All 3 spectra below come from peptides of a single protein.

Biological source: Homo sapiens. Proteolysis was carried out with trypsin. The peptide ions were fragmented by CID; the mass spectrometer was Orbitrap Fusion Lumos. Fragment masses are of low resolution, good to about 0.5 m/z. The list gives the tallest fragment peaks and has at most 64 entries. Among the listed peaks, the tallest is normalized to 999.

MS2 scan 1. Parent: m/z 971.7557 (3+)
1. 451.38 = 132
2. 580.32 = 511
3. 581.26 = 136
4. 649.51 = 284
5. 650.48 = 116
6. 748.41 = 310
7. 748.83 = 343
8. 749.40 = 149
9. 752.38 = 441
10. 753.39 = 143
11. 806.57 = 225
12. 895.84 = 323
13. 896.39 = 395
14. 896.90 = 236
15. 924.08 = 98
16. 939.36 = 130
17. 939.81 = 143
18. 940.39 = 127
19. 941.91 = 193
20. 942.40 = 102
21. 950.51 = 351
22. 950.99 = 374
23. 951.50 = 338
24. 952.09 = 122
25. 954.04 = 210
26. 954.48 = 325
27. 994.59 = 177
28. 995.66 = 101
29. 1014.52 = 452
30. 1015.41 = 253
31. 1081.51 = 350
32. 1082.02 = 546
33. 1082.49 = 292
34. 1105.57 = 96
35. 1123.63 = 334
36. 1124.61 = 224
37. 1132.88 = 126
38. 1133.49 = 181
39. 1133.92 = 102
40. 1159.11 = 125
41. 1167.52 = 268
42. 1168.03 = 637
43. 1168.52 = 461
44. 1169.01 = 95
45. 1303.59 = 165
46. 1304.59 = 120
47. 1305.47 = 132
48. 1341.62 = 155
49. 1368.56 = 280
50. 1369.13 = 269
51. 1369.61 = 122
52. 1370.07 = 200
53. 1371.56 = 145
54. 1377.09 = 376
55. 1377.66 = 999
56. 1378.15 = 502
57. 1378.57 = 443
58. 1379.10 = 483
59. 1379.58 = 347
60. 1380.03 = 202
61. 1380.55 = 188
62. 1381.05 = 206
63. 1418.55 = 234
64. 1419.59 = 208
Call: (+304.21)-C(+57.02)DGDFDC(+57.02)EDRTDEANC(+57.02)PTK(+304.21) 99%
Fragment annotation: y1 451.38, b2 580.32, b2 isotope 581.26, y3 649.51, y3 isotope 650.48, y10++ 748.83, b4 752.38, b4 isotope 753.39, b12++ 895.84, y13++ 950.51, y6 994.59, y6 isotope 995.66, b6 1014.52, b6 isotope 1015.41, y15++ 1081.51, y7-H2O 1105.57, y7 1123.63, y7 isotope 1124.61, b16++ 1132.88, y17++ 1167.52, b8 1303.59, b8 isotope 1304.59, b9 1418.55, b9 isotope 1419.59

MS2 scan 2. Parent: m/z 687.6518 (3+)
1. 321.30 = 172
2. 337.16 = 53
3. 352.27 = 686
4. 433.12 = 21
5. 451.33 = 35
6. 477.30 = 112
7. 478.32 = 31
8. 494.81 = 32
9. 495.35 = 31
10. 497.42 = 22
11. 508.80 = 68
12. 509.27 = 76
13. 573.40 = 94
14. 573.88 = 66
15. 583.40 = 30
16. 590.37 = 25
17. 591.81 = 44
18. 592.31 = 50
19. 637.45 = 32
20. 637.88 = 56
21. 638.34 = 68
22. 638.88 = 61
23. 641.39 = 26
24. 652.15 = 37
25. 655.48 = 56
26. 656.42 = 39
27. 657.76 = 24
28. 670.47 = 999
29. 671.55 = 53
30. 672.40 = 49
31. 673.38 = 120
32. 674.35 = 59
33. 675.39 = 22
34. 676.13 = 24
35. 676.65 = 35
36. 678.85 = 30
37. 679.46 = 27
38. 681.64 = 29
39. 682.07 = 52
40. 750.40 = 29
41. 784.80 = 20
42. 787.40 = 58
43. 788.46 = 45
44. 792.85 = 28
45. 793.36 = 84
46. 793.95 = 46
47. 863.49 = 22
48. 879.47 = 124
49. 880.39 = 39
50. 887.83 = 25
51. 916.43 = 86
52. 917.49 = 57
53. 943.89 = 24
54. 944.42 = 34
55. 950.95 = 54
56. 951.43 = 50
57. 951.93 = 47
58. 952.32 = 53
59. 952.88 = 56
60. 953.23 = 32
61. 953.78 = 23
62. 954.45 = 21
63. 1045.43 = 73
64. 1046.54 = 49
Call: (+304.21)-GDLC(+57.02)EHEENPC(+57.02)QLR 99%
Fragment annotation: b2 477.30, b2 isotope 478.32, b7++ 573.40, b3 590.37, y9++ 591.81, y5 673.38, y5 isotope 674.35, b4 750.40, y6 787.40, y12++ 792.85, b5 879.47, b5 isotope 880.39, y7 916.43, y7 isotope 917.49, b13++ 943.89, y8 1045.43, y8 isotope 1046.54

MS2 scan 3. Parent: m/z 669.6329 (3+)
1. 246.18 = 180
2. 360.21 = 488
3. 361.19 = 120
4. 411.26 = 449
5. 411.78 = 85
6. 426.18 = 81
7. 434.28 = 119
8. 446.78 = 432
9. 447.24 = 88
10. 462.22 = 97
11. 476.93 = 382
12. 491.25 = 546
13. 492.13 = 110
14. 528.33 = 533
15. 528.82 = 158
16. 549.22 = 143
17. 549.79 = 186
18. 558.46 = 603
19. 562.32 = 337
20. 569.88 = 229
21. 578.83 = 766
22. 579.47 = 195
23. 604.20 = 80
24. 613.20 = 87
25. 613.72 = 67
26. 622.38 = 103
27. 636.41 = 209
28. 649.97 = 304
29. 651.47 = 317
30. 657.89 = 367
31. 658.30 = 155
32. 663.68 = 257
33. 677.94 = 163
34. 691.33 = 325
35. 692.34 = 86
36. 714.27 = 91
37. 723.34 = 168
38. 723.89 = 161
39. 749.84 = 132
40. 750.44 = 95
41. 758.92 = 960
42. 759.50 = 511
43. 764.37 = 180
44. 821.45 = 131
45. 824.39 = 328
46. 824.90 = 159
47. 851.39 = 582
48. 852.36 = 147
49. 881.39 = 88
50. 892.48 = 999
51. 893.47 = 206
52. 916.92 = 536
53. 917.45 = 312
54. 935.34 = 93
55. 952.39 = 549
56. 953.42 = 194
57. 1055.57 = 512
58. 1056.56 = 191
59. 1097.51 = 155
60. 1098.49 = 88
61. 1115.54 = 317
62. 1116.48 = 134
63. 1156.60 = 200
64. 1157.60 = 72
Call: (+304.21)-ESDQGAYTC(+57.02)EAMNAR 99%
Fragment annotation: y2 246.18, y3 360.21, y3 isotope 361.19, y7++ 426.18, b1 434.28, y8++ 476.93, y4 491.25, y4 isotope 492.13, b7++ 528.33, y9-H2O++ 549.22, y9++ 558.46, y5 562.32, b8-H2O++ 569.88, b8++ 578.83, y11++ 622.38, b3 636.41, b9-H2O++ 649.97, prec-H2O+++ 663.68, y6 691.33, y6 isotope 692.34, b10++ 723.34, b11-H2O++ 749.84, b11++ 758.92, b4 764.37, b5 821.45, b12++ 824.39, y7 851.39, y7 isotope 852.36, b13++ 881.39, b6 892.48, b6 isotope 893.47, b14++ 916.92, y8 952.39, y8 isotope 953.42, b7 1055.57, b7 isotope 1056.56, y9-H2O 1097.51, y9-H2O isotope 1098.49, y9 1115.54, y9 isotope 1116.48, b8 1156.60, b8 isotope 1157.60

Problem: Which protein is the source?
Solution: Basement membrane-specific heparan sulfate proteoglycan core protein (HSPG2, P98160).